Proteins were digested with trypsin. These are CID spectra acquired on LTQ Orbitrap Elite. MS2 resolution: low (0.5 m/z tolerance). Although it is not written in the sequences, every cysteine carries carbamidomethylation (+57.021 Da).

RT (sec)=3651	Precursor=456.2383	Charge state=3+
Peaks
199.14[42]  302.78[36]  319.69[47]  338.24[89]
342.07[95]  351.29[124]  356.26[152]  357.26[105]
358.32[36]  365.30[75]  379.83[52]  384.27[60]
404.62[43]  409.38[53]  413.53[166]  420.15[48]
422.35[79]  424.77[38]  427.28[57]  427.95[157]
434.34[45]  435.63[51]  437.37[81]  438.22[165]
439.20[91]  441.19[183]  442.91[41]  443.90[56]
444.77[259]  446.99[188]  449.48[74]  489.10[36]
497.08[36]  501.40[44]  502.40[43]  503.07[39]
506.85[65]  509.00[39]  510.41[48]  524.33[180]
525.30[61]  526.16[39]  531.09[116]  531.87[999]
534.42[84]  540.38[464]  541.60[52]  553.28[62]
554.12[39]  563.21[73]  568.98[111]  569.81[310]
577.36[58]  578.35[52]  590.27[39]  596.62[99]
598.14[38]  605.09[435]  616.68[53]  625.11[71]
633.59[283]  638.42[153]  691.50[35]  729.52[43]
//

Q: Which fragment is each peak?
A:
mz,ion
605.09,y_9 2+
633.59,y_10 2+
524.33,y_3
638.42,y_4
356.26,b_7-H2O 2+
338.24,y_2
525.30,y_3 isotope
729.52,b_7

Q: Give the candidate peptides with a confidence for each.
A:
* TGFRGPLNWYR | 99%

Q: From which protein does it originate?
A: Bifunctional epoxide hydrolase 2 (Ephx2, P34914), residues 456 to 466.

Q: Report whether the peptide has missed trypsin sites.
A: 1, after R4.

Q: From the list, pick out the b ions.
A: b7.